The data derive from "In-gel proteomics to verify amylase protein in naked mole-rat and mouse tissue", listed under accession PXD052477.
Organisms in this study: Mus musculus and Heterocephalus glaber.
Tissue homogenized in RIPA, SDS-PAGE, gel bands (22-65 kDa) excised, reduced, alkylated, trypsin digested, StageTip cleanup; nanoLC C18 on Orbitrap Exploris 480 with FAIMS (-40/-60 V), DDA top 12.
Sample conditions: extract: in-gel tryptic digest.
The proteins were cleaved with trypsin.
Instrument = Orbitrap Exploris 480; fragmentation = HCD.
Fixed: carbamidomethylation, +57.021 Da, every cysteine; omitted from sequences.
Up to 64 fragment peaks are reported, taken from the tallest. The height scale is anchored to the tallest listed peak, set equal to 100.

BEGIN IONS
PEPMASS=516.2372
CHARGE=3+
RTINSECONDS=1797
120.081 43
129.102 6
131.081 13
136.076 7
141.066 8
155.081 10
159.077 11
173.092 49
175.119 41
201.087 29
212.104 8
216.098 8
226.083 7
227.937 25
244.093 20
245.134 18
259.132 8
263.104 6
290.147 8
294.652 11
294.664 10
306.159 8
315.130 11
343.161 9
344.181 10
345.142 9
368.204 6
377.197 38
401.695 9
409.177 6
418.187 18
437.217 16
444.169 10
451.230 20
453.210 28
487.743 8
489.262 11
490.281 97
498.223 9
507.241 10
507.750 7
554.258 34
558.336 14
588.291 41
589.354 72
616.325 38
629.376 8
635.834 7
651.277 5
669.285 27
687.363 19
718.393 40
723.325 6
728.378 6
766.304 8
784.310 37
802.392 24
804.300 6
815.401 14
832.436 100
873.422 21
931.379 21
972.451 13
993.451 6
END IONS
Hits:
1. TCRVVFDDTYDR | 0.99
Modifications: only the fixed ones
Theoretical neutral mass: 1545.6882 Da
Precursor error: +1.0 ppm
Bond coverage: 10 of 11
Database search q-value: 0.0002
Precursor neutral mass: 1545.690 Da
Assignments:
120.081	Imm-F
136.076	Imm-Y
175.119	y1
259.132	b4++
290.147	y2
418.187	b3
453.210	y3
554.258	y4
616.325	b5
651.277	y5-H2O
669.285	y5
723.325	y11++
766.304	y6-H2O
784.310	y6
931.379	y7
993.451	b8